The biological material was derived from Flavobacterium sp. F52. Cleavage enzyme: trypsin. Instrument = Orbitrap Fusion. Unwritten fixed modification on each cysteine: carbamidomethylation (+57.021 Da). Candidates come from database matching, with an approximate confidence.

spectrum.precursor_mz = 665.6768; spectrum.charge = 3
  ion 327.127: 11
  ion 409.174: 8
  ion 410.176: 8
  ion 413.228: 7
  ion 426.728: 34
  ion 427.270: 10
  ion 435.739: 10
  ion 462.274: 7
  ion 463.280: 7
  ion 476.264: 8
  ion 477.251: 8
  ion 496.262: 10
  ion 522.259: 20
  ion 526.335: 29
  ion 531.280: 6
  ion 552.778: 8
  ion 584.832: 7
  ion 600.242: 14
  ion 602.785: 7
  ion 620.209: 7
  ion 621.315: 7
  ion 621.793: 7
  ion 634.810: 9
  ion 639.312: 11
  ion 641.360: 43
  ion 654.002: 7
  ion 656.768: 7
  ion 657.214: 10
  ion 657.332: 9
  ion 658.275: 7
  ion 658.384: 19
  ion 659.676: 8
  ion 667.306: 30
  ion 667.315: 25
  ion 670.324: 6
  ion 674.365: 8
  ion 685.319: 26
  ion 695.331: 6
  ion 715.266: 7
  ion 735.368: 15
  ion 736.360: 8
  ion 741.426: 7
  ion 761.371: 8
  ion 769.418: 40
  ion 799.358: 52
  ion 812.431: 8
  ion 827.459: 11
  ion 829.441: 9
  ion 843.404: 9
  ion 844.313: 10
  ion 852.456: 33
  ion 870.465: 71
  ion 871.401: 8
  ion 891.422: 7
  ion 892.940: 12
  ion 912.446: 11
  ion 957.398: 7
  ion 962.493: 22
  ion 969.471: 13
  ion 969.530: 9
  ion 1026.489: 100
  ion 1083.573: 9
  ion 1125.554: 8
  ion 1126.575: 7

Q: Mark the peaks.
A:
| m/z | ion |
|---|---|
| 409.174 | y(3) |
| 522.259 | y(4) |
| 685.319 | y(5) |
| 799.358 | y(6) |
| 912.446 | y(7) |
| 969.471 | y(8) |
| 1026.489 | y(9) |
| 1125.554 | y(10) |
| 427.270 | b(4) |
| 526.335 | b(5) |
| 641.360 | b(6) |
| 769.418 | b(7) |
| 870.465 | b(8) |
| 435.739 | b(8)^2 |
| 969.530 | b(9) |
| 1083.573 | b(11) |
| 667.315 | y(5)-H2O |
| 735.368 | y(6)-CH4SO |
| 962.493 | y(9)-CH4SO |
| 852.456 | b(8)-H2O |
| 426.728 | b(8)-H2O^2 |
| 476.264 | b(9)-H2O^2 |
| 741.426 | a(7) |
| 659.676 | prec-H2O^3 |

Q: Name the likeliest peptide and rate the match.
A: KQAVVDQTVGGINYLM[+15.9949]DK (0.99)

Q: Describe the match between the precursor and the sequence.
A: m/z (calc) = 665.6787; error = -2.9 ppm.

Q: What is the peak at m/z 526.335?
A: The ion observed at m/z 526.335 is b(5). It represents the first 5 residues (KQAVV), charge 1+.